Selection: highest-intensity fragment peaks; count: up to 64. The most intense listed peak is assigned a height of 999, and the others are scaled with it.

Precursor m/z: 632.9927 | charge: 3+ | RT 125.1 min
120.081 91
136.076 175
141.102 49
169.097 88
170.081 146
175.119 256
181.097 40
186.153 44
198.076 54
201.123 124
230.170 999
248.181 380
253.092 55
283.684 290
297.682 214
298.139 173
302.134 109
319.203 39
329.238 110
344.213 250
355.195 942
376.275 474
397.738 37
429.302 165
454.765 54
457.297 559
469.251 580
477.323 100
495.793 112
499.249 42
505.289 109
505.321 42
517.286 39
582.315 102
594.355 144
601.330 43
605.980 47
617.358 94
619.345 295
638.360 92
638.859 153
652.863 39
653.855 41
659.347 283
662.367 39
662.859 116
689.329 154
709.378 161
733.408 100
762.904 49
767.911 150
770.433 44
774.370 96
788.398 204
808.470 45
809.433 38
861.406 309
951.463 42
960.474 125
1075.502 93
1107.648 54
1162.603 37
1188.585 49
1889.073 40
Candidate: [+229.1629]-NLHDLDVSDNQLER
Assignment confidence: very high
PTMs: a TMT 6/10/11-plex tag on the N-terminus; Monoisotopic mass: 1895.9540 Da; Share of listed intensity explained: 55%; From protein: Vasorin (VASN, Q6EMK4); Position in protein: 217-230; Taxon: Homo sapiens; Measured neutral mass: 1895.956 Da; Order not shown by the fragments: N10-E13
Labelled peaks:
175.119,y1
230.170,whole tag
253.092,internal HD
297.682,b3^2
302.134,internal DVS
344.213,b1
355.195,b4^2
429.302,a2
457.297,b2
469.251,b6^2
594.355,b3
659.347,y5
709.378,b4
774.370,y6
788.398,b12-18^2
861.406,y7
960.474,y8
1075.502,y9
1188.585,y10

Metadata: The biological source of the sample is Homo sapiens. The protein sample was treated with trypsin for digestion. Peptides were fragmented with HCD and the spectra were recorded on Q Exactive.